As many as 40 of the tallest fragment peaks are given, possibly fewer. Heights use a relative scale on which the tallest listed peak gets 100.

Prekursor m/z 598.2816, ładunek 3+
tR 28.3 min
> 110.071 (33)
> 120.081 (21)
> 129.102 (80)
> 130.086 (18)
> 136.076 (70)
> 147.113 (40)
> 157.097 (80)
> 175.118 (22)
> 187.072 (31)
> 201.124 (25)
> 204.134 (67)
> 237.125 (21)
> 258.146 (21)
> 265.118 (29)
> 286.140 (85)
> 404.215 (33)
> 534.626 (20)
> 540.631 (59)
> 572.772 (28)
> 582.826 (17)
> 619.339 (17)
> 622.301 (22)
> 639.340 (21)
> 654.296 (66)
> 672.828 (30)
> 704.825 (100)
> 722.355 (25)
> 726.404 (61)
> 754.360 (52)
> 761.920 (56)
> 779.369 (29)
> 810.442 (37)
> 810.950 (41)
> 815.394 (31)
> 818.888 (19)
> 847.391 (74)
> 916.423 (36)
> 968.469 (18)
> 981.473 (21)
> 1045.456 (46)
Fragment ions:
mz,ion
110.071,immonium H
129.102,a(2)
130.086,y(1)-NH3
136.076,immonium Y
147.113,y(1)
157.097,b(2)
187.072,internal GE
201.124,internal VT
204.134,y(2)
237.125,internal TY-CO
258.146,a(3)
265.118,internal TY
286.140,b(3)
404.215,y(4)
572.772,y(10)^2
622.301,y(11)-CH4SO^2
654.296,y(11)^2
672.828,y(12)-CH4SO^2
704.825,y(12)^2
722.355,y(13)-CH4SO^2
754.360,y(13)^2
779.369,y(7)
815.394,y(15)-CH4SO^2
818.888,y(14)^2
847.391,y(15)^2
916.423,y(8)
1045.456,y(9)
Possible identities:
* VGEVTYVEHLM[Oxidation]DAEGK (prob. 90%)
Modifications: oxidation on M11
Formula: C77H121N19O28S
Calculated monoisotopic mass: 1791.8349 Da
Error: -6.7 ppm
Explained intensity: 74%
Cleavages seen: 12 of 15
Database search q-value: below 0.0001

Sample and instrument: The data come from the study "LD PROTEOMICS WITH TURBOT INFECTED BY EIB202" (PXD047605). Organism: Scophthalmus maximus. The sample: material: liver lipid droplets; time: 48 hours post-injection; treatment: PBS injection (control). The protein sample was treated with trypsin for digestion. Measured on Q Exactive HF (HCD).